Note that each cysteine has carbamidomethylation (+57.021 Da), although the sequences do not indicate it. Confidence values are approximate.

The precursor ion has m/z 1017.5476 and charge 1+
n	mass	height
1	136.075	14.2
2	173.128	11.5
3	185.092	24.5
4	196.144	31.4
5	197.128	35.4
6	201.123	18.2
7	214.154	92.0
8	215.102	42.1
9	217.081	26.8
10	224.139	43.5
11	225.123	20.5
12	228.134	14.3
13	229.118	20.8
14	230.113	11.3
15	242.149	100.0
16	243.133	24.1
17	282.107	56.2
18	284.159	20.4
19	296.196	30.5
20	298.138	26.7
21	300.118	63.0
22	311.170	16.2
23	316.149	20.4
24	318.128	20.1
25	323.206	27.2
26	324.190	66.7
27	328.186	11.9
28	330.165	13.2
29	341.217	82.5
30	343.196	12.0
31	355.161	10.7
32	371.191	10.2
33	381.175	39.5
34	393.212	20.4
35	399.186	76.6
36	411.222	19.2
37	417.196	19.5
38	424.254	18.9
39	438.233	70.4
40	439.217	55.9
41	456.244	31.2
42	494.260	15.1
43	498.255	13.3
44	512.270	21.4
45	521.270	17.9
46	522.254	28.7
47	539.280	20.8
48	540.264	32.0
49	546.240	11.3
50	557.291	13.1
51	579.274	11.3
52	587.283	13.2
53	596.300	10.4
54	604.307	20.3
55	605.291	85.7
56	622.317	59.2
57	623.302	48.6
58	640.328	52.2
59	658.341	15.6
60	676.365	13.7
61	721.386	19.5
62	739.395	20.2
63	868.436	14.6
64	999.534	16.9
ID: QLVDTTVEL, probability 99%
Modified residues: none | Elemental formula: C44H76N10O17 | Theoretical neutral mass: 1016.5390 Da | Explained intensity: 42% | Measured neutral mass: 1016.540 Da | Stretches of unproven order: Q1-L2, V7-L9
Marked peaks: 214.154 (a2), 242.149 (b2), 243.133 (y2-H2O), 298.138 (internal-VDT-H2O), 300.118 (internal-DTT-H2O), 316.149 (internal-VDT), 318.128 (internal-DTT), 328.186 (internal-LVD), 330.165 (internal-TVE), 341.217 (b3), 417.196 (internal-VDTT), 438.233 (b4-H2O), 439.217 (b4-NH3), 456.244 (b4), 539.280 (b5-H2O), 540.264 (b5-NH3), 557.291 (b5), 640.328 (b6-H2O), 658.341 (b6), 739.395 (b7-H2O), 868.436 (b8-H2O), 999.534 (parent-H2O)

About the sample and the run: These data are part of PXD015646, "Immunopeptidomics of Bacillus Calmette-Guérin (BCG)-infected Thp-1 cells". The sample: organism: Homo sapiens infected with Mycobacterium bovis BCG; strain: THP-1; material: macrophage-like cells (PMA-differentiated); treatment: infection with BCG-GFP; extract: HLA class I-bound peptides (W6/32 immunoprecipitation); fraction: pooled odd HPLC fractions. No protease step here; the peptides were measured undigested. MS/MS acquired on Orbitrap Fusion Lumos.